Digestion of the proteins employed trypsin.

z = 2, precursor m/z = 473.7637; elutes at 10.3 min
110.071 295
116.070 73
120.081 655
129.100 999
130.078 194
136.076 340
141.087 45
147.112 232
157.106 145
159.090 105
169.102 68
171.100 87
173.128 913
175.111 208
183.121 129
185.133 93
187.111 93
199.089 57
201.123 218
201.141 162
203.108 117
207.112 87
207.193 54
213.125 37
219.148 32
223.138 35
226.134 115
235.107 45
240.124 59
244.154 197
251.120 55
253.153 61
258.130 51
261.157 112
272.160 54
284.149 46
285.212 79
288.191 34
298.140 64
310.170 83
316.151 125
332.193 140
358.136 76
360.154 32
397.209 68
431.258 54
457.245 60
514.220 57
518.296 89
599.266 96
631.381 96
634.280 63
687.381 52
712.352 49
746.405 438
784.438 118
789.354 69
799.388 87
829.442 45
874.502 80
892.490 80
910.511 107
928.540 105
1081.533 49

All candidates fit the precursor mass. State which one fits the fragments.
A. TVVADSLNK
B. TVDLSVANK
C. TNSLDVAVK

Candidate B. Counting the matched b and y ions gives 4 for A, 9 for B and 1 for C.

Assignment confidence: secure, 99%
Fragment matches: {"y1": 147.11, "a2": 173.13, "b2": 201.12, "y2": 261.16, "b3-H2O": 298.14, "b3": 316.15, "y3": 332.19, "y4": 431.26, "y5": 518.30, "y6": 631.38, "y7": 746.41}